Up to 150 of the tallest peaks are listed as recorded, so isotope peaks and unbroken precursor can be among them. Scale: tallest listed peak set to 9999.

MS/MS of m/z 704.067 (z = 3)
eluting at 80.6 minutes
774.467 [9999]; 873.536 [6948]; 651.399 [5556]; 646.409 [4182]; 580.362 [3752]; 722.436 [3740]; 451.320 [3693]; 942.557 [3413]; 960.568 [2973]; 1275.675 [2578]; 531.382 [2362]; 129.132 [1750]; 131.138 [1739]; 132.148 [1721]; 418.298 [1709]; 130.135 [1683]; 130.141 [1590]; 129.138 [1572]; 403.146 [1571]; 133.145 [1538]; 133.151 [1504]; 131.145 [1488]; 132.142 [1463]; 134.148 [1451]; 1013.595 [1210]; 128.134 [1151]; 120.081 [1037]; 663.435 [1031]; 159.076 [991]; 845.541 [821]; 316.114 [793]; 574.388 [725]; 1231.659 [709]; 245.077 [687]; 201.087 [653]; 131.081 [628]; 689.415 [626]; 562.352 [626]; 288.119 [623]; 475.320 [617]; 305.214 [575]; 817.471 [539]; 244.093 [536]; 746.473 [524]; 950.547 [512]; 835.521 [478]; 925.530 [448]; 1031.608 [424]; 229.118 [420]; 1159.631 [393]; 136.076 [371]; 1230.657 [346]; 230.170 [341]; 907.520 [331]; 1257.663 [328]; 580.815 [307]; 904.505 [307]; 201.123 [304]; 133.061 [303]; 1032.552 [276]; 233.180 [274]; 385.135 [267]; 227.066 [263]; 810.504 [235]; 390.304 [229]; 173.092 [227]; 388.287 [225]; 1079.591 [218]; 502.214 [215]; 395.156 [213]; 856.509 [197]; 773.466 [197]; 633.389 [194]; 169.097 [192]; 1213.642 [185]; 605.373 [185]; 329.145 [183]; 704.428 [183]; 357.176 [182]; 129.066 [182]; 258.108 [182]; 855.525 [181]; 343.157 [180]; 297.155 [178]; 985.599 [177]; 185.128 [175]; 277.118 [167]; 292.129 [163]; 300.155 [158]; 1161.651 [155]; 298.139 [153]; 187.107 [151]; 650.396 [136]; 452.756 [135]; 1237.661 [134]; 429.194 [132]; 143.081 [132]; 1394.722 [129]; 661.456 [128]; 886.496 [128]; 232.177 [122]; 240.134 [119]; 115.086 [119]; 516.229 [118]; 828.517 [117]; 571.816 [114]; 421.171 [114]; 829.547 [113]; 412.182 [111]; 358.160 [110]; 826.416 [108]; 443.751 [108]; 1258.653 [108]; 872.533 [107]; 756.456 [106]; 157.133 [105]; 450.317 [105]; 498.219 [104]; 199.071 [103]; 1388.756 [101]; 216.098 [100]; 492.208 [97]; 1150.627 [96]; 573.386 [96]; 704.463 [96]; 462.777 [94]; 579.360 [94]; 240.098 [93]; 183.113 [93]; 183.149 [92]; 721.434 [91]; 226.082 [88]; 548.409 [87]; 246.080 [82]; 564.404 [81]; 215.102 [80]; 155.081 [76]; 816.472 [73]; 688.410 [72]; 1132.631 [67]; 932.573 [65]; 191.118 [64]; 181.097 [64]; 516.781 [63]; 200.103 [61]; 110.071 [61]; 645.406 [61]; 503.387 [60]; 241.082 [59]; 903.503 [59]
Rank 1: [TMTpro]-LLDQVSAEDLAAEK[TMTpro] (very high)
Modifications: a TMTpro tag on the N-terminus and a TMTpro tag on K14 | Theoretical neutral mass: 2109.1814 Da | Intensity explained: 84% | Observed mass: 2109.179 Da | Order not fixed by the main ion series: none
Peak labels: internal AA-CO (115.086); reporter (128.134); reporter (129.132); reporter (129.138); reporter (130.135); reporter (130.141); internal SA-CO (131.081); reporter (131.138); reporter (131.145); reporter (132.142); reporter (132.148); reporter (133.145); reporter (133.151); reporter (134.148); internal AA (143.081); internal LA-CO (157.133); internal SA (159.076); internal VS-H2O (169.097); internal AE-CO (173.092); internal LA (185.128); internal VS (187.107); internal AE (201.087); internal LD-CO (201.123); internal DQ-CO (216.098); internal ED-H2O (227.066); internal LD (229.118); internal DQ (244.093); internal ED (245.077); internal ED isotope (246.080); internal SAE (288.119); internal DLA (300.155); cleaved tag (305.214); internal AED (316.114); internal LDQ (357.176); internal EDL (358.160); a1 (390.304); internal SAED (403.146); b1 (418.298); internal AEDL (429.194); y1 (451.320); a2 (503.387); b2 (531.382); y2-H2O (562.352); y2 (580.362); y3-H2O (633.389); b3 (646.409); y3 (651.399); y4-H2O (704.428); y4 (722.436); a4 (746.473); b4-H2O (756.456); b4 (774.467); y5 (835.521); a5 (845.541); b5-H2O (855.525); b5-NH3 (856.509); b5 (873.536); a6 (932.573); b6-H2O (942.557); y6 (950.547); b6 (960.568); b7-H2O (1013.595); b7 (1031.608); y7 (1079.591); y8 (1150.627); y9 (1237.661); b9-H2O (1257.663); b9 (1275.675); b10 (1388.756)

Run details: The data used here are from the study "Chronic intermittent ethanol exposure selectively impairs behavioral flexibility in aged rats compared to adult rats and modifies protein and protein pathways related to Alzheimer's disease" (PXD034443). Origin (species): Rattus norvegicus. The digestion used trypsin. MS used: Q Exactive HF.